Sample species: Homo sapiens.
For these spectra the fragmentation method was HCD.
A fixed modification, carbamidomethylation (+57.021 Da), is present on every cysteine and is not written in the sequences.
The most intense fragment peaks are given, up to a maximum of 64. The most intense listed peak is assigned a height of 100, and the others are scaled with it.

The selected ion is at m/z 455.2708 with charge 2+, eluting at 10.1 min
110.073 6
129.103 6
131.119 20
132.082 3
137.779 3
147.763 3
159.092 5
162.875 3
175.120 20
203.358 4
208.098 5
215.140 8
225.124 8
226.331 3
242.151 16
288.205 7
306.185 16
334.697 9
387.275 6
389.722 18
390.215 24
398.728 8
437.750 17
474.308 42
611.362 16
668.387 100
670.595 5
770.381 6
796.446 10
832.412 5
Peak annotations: 175.120 = y1 | 288.205 = y2 | 387.275 = y3 | 474.308 = y4 | 611.362 = y5 | 306.185 = y5²⁺ | 668.387 = y6 | 334.697 = y6²⁺ | 796.446 = y7 | 398.728 = y7²⁺ | 242.151 = b2 | 389.722 = y7-H2O²⁺ | 390.215 = y7-NH3²⁺ | 225.124 = b2-NH3 | 110.073 = Imm-H
Proposed peptide: LQGHSVIR
Reliability: 99%
Molecular formula: C39H68N14O11
Calculated monoisotopic mass: 908.5192 Da
Precursor error: +8.6 ppm
Explained intensity: 76%
Backbone bonds with an ion: 7 of 7
Protein match: Transcriptional repressor p66-beta (GATAD2B, Q8WXI9)
Protein positions: 242-249
Order not fixed by the main ion series: none